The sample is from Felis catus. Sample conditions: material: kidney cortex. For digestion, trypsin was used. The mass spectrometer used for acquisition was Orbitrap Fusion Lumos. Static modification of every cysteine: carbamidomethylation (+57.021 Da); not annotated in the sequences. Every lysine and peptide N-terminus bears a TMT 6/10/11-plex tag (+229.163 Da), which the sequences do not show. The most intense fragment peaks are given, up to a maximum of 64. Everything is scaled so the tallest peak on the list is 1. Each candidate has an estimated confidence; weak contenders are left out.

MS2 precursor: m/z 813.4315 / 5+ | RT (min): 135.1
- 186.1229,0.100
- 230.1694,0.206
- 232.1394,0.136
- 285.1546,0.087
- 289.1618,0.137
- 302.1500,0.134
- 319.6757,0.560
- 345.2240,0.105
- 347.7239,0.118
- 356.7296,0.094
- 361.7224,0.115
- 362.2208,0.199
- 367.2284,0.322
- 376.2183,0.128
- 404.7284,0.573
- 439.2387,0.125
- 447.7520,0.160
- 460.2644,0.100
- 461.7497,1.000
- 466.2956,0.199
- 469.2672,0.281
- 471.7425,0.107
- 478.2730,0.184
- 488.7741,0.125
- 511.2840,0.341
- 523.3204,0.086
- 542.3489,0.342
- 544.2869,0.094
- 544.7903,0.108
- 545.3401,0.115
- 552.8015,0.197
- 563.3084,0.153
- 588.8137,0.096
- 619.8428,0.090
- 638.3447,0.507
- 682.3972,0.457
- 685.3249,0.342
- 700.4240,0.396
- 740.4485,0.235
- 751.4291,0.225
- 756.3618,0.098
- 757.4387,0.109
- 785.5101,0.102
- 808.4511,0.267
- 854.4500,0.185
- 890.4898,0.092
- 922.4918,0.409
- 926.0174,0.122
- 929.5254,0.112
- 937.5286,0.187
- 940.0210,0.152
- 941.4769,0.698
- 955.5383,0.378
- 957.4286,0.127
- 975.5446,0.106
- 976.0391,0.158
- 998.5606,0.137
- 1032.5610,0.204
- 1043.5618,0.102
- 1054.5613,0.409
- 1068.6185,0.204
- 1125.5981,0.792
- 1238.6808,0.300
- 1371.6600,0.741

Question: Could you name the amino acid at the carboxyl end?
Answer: Residue: arginine (R).

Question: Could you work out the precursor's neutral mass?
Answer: 4062.121 Da; that is (m/z − 1.00728) times 5.

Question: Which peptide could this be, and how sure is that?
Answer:
- HVGDLGNVTAGKDGVANVSMEDSLIALSGDHSIIGR - 99%

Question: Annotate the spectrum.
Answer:
230.1694 whole tag
232.1394 y2
285.1546 int. LGN
319.6757 b4^2
345.2240 y3
367.2284 b1
376.2183 b5^2
404.7284 b6^2
461.7497 b7^2
466.2956 b2
511.2840 b8^2
523.3204 b3
545.3401 y5
552.8015 b9-18^2
563.3084 y11^2
588.8137 b10-17^2
619.8428 y12^2
638.3447 b4
682.3972 y6
751.4291 b5
808.4511 b6
854.4500 y8
890.4898 b14^2
922.4918 b7
940.0210 b15^2
941.4769 y9
975.5446 b16^2
976.0391 b16^2 M+1
1032.5610 b17^2
1054.5613 y10
1125.5981 y11
1238.6808 y12

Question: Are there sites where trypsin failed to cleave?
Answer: 1: after K12.

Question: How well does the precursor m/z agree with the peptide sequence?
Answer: Computed m/z 813.4315, giving 0.0 ppm error.